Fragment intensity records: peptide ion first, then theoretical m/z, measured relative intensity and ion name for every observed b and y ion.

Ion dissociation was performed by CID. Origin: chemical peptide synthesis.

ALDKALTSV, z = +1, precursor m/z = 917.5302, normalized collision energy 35
300.155 (150) b3
306.166 (46) y3
419.250 (5) y4
428.250 (1617) b4
490.287 (86) y5
499.287 (2861) b5
612.372 (7852) b6
618.382 (1039) y6
713.419 (10000) b7
733.409 (1234) y7
800.451 (8115) b8
846.493 (141) y8

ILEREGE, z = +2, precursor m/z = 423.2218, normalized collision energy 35
148.060 (163) y1
205.082 (163) y2
227.175 (2893) b2
256.663 (2) b4++
310.138 (10) y5++
321.184 (5) b5++
334.124 (84) y3
349.695 (48) b6++
356.218 (197) b3
366.680 (319) y6++
490.226 (768) y4
512.319 (244) b4
619.268 (10000) y5
641.362 (273) b5
698.383 (428) b6
732.352 (1639) y6

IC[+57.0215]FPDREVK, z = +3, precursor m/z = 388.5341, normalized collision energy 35
147.113 (172) y1
188.116 (3) y3++
246.181 (1527) y2
266.166 (584) y4++
274.122 (1438) b2
323.680 (57) y5++
372.206 (782) y6++
375.224 (24) y3
395.189 (20) b6++
421.190 (140) b3
459.711 (1547) b7++
509.245 (109) b8++
518.243 (189) b4
525.755 (10000) y8++
531.325 (175) y4
633.270 (92) b5
646.352 (258) y5
743.405 (223) y6
789.371 (5) b6
890.473 (2) y7
918.414 (20) b7

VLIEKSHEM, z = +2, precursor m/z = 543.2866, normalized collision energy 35
213.160 (3401) b2
252.100 (20) y4++
279.101 (288) y2
292.194 (23) b5++
316.147 (74) y5++
326.244 (618) b3
335.710 (14) b6++
380.668 (227) y6++
404.240 (418) b7++
416.160 (659) y3
437.210 (10000) y7++
455.286 (1794) b4
468.761 (5625) b8++
493.752 (4431) y8++
503.192 (1671) y4
583.381 (461) b5
631.287 (2551) y5
670.413 (229) b6
760.329 (4221) y6
807.472 (1744) b7
873.413 (7578) y7
936.515 (211) b8
986.498 (334) y8

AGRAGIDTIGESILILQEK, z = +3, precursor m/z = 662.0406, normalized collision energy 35
207.116 (34) b5++
259.153 (117) y4++
276.155 (815) y2
285.167 (121) b3
321.172 (28) b7++
356.204 (164) b4
372.237 (209) y6++
404.214 (5498) y3
413.226 (63) b5
428.238 (800) b9++
456.749 (351) b10++
472.295 (335) y8++
517.298 (4795) y4
521.270 (1350) b11++
526.310 (606) b6
536.816 (269) y9++
564.786 (878) b12++
565.327 (1242) y10++
621.328 (4131) b13++
621.869 (4131) y11++
630.382 (5024) y5
641.337 (600) b7
677.870 (3884) b14++
734.412 (7651) b15++
742.384 (896) b8
743.466 (7056) y6
786.448 (226) y14++
790.954 (10000) b16++
850.477 (207) y16++
855.468 (3589) b9
856.550 (1356) y7
912.490 (279) b10
919.505 (1887) b18++
928.528 (223) y17++
943.582 (1099) y8
1041.532 (318) b11
1072.625 (243) y9
1128.564 (285) b12
1129.646 (1093) y10
1241.648 (252) b13
1242.730 (120) y11
1343.778 (8) y12

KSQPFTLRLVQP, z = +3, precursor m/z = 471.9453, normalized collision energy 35
216.134 (5) b2
221.126 (52) b4++
244.129 (369) y2
294.661 (69) b5++
343.198 (56) y3
344.193 (47) b3
345.184 (142) b6++
363.237 (26) y6++
413.761 (73) y7++
441.246 (178) b4
456.282 (103) y4
479.777 (56) b8++
487.295 (20) y8++
536.319 (184) b9++
585.853 (2576) b10++
588.314 (95) b5
612.383 (54) y5
643.367 (103) y11++
649.883 (10000) b11++
689.362 (29) b6
725.467 (47) y6
802.446 (3) b7
826.515 (140) y7
958.547 (1) b8
1071.631 (3) b9
1170.699 (4) b10

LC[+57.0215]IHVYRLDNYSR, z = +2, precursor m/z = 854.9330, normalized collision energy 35
262.151 (221) y2
384.188 (207) y6++
387.206 (563) b3
393.702 (184) b6++
425.214 (891) y3
462.238 (1395) y7++
471.753 (78) b7++
524.265 (673) b4
528.295 (145) b8++
539.257 (8901) y4
543.770 (481) y8++
593.304 (583) y9++
623.333 (1666) b5
642.830 (781) b10++
654.284 (1329) y5
718.376 (486) y11++
724.361 (1350) b11++
767.368 (1595) y6
786.397 (268) b6
798.391 (617) y12++
923.469 (684) y7
942.498 (1179) b7
1055.582 (336) b8
1086.533 (189) y8
1170.609 (10000) b9
1284.652 (273) b10
1322.660 (135) y10
1447.715 (901) b11
1534.747 (602) b12

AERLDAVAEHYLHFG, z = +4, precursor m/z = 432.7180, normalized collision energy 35
179.098 (45) b3++
201.087 (555) b2
223.108 (1449) y2
237.129 (21) y4++
258.462 (622) y6+++
293.153 (1724) b5++
325.156 (523) y8+++
328.672 (760) b6++
357.188 (750) b3
358.179 (2986) y9+++
360.167 (566) y3
378.206 (477) b7++
381.858 (2654) y10+++
387.190 (850) y6++
413.725 (885) b8++
420.200 (298) y11+++
451.711 (778) y7++
456.902 (27) b12+++
470.272 (660) b4
473.251 (348) y4
478.246 (334) b9++
487.230 (10000) y8++
502.588 (1978) b13+++
509.928 (7593) y13+++
536.764 (5498) y9++
546.775 (1526) b10++
552.943 (8374) y14+++
572.283 (4714) y10++
585.299 (1357) b5
628.307 (161) b11++
629.796 (781) y11++
636.314 (732) y5
656.336 (2169) b6
684.849 (373) b12++
686.338 (179) y12++
753.378 (127) b13++
755.405 (160) b7
773.373 (121) y6
826.913 (19) b14++
902.416 (36) y7
955.484 (9) b9
973.453 (6) y8